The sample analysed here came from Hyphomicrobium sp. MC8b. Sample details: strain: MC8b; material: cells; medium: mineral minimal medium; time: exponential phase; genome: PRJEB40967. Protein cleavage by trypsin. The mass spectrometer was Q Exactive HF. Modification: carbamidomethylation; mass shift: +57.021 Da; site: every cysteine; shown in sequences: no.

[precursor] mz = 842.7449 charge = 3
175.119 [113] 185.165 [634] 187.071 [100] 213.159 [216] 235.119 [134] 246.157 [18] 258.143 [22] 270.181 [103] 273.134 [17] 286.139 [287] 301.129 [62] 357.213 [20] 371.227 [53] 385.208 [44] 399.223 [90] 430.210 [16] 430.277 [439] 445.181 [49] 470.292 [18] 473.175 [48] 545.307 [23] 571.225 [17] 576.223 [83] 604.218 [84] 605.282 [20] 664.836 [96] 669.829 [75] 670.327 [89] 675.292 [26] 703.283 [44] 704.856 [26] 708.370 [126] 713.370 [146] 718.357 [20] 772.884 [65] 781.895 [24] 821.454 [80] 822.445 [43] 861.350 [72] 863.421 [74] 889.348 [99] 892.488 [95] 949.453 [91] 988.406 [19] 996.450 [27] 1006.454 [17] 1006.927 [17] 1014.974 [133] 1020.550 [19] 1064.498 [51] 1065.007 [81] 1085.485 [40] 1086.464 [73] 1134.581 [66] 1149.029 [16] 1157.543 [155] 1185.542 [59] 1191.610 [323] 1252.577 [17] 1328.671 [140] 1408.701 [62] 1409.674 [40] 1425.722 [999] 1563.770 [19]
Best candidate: IVGEVMGDYHPHGNQAIYDALAR, probability 0.99
Modifications: none
Formula: C111H168N32O34S
Mass error: +0.3 ppm
Explained intensity: 83%
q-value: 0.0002
From protein: DNA topoisomerase 4 subunit A (parC, N0B3S7)
Location: 74-96
Neutral mass: 2525.213 Da
Peak identities: 175.119: y1 | 185.165: a2 | 187.071: internal-GE | 213.159: b2 | 235.119: internal-HP | 246.157: y2 | 270.181: b3 | 273.134: internal-YH-CO | 286.139: internal-VGE | 301.129: internal-YH | 371.227: a4 | 385.208: internal-VGEV | 399.223: b4 | 430.277: y4 | 473.175: internal-GDYH | 545.307: y5 | 605.282: internal-PHGNQA | 664.836: y12++ | 704.856: y13-NH3++ | 708.370: y6 | 713.370: y13++ | 772.884: y14-H2O++ | 781.895: y14++ | 821.454: y7 | 863.421: y15++ | 892.488: y8 | 949.453: y17++ | 1006.454: y18-NH3++ | 1014.974: y18++ | 1020.550: y9 | 1064.498: y19++ | 1065.007: y19++ 13C | 1134.581: y10 | 1149.029: y21-NH3++ | 1157.543: y21++ | 1191.610: y11 | 1328.671: y12 | 1408.701: y13-NH3 | 1425.722: y13